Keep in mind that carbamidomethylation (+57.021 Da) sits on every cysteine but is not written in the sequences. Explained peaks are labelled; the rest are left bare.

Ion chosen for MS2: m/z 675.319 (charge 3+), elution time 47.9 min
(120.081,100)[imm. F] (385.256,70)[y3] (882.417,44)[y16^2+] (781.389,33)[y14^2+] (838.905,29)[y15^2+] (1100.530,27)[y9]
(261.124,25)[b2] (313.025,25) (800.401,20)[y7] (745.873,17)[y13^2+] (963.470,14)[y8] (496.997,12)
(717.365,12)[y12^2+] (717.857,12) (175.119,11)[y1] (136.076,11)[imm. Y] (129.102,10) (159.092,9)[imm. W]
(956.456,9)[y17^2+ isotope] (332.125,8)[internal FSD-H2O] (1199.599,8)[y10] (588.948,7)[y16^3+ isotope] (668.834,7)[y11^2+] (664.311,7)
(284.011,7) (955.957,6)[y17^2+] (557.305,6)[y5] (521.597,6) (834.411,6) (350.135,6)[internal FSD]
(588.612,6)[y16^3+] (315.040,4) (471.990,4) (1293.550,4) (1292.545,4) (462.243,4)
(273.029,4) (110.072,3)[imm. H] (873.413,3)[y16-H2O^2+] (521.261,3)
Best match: [Acetyl]-AFSDAGPHVHYGWGDPIR 99%
Modified residues: acetylation on the N-terminus
Molecular formula: C93H126N26O26
Monoisotopic mass: 2022.9337 Da
Residues whose order the peaks leave open: G12-W13, G14-D15, P16-I17

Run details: Material from Homo sapiens was analysed. Tandem mass spectra were obtained by HCD.